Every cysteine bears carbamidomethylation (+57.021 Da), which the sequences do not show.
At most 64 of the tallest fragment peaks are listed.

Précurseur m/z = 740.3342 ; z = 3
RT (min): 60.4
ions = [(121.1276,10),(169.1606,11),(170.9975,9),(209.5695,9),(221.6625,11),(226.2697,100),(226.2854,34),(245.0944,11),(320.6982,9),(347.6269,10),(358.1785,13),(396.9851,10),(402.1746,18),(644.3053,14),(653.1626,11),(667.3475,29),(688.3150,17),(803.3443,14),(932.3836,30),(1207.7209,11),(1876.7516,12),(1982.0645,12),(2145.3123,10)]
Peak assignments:
667.35  y5
644.31  y10^2
688.32  b6
803.34  b7 +D
402.17  b7^2
932.38  b8 +E
358.18  PLM(ox) internal
Putative peptide: HGHNEIDEPM(ox)FTQPLM(ox)YK
Chance of being right: 60%

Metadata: Species listed for the study: Synechocystis sp. PCC 6803 and Chlamydomonas reinhardtii. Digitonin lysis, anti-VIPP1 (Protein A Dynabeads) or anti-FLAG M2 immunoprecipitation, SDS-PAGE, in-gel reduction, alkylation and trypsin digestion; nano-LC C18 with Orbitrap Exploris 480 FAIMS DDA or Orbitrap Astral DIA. The sample: extract: co-immunoprecipitation eluate, in-gel trypsin digest. Digestion of the proteins employed trypsin. The technique used to fragment the peptides was HCD.